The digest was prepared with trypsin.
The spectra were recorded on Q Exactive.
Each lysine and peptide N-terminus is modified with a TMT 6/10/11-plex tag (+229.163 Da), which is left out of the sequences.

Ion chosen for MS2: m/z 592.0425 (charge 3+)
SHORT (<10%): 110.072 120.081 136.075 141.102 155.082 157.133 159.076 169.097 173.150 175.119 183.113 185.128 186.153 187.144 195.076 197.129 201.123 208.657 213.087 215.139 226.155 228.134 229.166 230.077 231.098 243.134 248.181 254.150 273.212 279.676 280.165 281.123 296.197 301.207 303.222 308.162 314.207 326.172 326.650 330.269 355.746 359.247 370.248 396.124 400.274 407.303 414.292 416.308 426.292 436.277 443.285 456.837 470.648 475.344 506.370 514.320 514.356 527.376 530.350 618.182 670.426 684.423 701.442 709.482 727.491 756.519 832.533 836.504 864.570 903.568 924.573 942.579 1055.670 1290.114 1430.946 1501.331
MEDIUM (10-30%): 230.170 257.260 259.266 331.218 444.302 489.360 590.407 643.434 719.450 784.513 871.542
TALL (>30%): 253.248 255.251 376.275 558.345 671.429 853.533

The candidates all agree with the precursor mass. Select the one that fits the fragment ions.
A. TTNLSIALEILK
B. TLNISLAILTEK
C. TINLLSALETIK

Chosen: C (TINLLSALETIK). Ion types: b and y; matched: 3 for A, 11 for B and 14 for C.

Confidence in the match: firm, 99%
What each peak is: internal AL-CO 157.133, internal SA 159.076, internal LS-H2O 183.113, internal AL 185.128, internal TI-CO 187.144, internal TI-H2O 197.129, internal LS 201.123, internal ET-H2O 213.087, internal TI 215.139, internal IN 228.134, intact tag 230.170, internal ET 231.098, internal LE 243.134, internal LLS-H2O 296.197, a1 303.222, internal LLS 314.207, b1 331.218, y1-NH3 359.247, y1 376.275, a2 416.308, b2-H2O 426.292, y6-H2O++ 443.285, b2 444.302, y2 489.360, a3 530.350, b3 558.345, y3 590.407, a4 643.434, b4 671.429, y4-H2O 701.442, y4 719.450, a5 756.519, b5 784.513, y5 832.533, b6-H2O 853.533, b6 871.542, y6 903.568, b7-H2O 924.573, b7 942.579, b8 1055.670